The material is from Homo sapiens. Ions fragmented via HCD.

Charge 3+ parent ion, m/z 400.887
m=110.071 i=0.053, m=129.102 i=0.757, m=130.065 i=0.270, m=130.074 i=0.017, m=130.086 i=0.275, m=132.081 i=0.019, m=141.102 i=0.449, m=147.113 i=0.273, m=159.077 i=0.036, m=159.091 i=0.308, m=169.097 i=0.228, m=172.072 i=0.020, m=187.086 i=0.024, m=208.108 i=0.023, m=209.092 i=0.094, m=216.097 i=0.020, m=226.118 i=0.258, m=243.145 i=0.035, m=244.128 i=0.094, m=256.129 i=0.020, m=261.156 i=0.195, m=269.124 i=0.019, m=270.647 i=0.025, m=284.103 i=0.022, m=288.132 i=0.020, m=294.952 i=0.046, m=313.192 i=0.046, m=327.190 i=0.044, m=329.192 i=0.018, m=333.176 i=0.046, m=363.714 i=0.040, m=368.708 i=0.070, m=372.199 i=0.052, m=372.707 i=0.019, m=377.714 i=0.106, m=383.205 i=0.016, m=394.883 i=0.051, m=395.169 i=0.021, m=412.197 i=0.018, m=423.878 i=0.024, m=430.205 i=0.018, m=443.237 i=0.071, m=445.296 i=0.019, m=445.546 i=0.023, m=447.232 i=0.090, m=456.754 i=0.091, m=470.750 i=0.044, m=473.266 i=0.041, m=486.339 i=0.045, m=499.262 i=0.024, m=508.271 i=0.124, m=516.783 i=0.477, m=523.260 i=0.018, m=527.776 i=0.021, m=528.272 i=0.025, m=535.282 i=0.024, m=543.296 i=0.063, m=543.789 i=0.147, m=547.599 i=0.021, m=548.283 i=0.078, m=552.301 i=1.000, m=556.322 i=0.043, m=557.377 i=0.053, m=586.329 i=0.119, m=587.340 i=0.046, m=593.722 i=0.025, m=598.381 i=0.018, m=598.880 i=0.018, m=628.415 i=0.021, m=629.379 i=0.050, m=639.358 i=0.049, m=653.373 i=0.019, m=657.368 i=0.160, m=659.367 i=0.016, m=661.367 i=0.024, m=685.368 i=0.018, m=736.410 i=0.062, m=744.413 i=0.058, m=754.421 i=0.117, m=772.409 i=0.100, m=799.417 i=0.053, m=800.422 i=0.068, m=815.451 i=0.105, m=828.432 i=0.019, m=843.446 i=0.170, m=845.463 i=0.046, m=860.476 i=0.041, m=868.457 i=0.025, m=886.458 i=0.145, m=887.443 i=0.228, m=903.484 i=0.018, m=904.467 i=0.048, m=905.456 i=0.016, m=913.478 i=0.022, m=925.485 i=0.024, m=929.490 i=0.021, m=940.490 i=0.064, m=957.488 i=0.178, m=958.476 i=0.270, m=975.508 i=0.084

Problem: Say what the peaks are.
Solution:
mz,ion
147.113,y1
261.156,y2
447.232,y3
548.283,y4
661.367,y5
473.266,y7²⁺
516.783,y8²⁺
552.301,y9²⁺
169.097,b2
256.129,b3
270.647,b5²⁺
653.373,b6
327.190,b6²⁺
754.421,b7
377.714,b7²⁺
470.750,b8²⁺
527.776,b9²⁺
129.102,y1-H2O
130.086,y1-NH3
243.145,y2-H2O
244.128,y2-NH3
430.205,y3-NH3
508.271,y8-NH3²⁺
543.296,y9-H2O²⁺
543.789,y9-NH3²⁺
523.260,b5-NH3
736.410,b7-H2O
368.708,b7-H2O²⁺
141.102,a2
394.883,precursor-H2O³⁺
159.077,int(AS)
216.097,int(SQ)
288.132,int(TW)
372.199,int(SQR)
443.237,int(ASQR)
159.091,Imm-W

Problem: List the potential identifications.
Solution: PASQRLTWNK 99%

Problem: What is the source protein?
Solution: NAD kinase (NADK, O95544), residues 93 to 102.

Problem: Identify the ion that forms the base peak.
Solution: What appears at m/z 552.301 is y9²⁺, namely the last 9 residues (ASQRLTWNK), charge 2+.